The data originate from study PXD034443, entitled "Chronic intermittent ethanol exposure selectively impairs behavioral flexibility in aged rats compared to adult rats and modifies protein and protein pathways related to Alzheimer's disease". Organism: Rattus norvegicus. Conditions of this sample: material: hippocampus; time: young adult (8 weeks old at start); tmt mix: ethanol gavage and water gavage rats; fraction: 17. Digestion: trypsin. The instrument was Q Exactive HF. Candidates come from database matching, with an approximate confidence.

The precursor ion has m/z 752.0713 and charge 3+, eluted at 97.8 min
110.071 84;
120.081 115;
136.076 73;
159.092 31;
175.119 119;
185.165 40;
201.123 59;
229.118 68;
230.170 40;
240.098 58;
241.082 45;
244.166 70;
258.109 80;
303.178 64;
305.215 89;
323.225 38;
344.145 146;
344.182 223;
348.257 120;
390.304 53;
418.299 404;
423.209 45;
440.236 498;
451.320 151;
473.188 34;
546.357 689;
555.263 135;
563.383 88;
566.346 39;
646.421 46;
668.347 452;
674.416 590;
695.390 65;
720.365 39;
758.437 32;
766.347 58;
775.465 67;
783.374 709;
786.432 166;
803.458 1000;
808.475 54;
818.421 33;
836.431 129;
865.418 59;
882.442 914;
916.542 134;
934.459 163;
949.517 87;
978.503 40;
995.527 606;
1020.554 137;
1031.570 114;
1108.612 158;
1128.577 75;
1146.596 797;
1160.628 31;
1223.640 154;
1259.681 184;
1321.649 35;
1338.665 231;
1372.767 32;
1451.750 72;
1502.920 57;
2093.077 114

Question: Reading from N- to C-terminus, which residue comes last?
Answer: It is arginine (R).

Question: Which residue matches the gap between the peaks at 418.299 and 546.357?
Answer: Gap of 128.058 observed, consistent with residue mass 128.059 for glutamine (Q).

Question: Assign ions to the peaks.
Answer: 175.119 is y_1 +R, 303.178 is y_2 +Q, 440.236 is y_3 +H, 555.263 is y_4 +D, 668.347 is y_5 +L, 783.374 is y_6 +D, 882.442 is y_7 +V, 995.527 is y_8 +L, 1108.612 is y_9 +L, 1223.640 is y_10 +D, 1338.665 is y_11 +D, 1451.750 is y_12 +L, 418.299 is b_1 +[+304.2071]-L, 546.357 is b_2 +Q, 674.416 is b_3 +Q, 803.458 is b_4 +E, 916.542 is b_5 +L, 1031.570 is b_6 +D, 1146.596 is b_7 +D, 1259.681 is b_8 +L, 1372.767 is b_9 +L, 423.209 is y_3-NH3, 766.347 is y_6-NH3, 865.418 is y_7-NH3, 978.503 is y_8-NH3, 1321.649 is y_11-NH3, 786.432 is b_4-NH3, 1128.577 is b_7-H2O, 390.304 is a_1, 646.421 is a_3, 775.465 is a_4, 201.123 is int(LD-CO), 229.118 is int(LD), 240.098 is int(QE-H2O), 258.109 is int(QE), 344.145 is int(LDD), 473.188 is int(ELDD), 110.071 is H immonium, 305.215 is whole tag

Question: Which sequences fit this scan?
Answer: [+304.2071]-LQQELDDLLVDLDHQR (99%)

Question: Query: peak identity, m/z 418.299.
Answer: The identity of the m/z 418.299 peak is b_1: the first residue (L), charge 1+.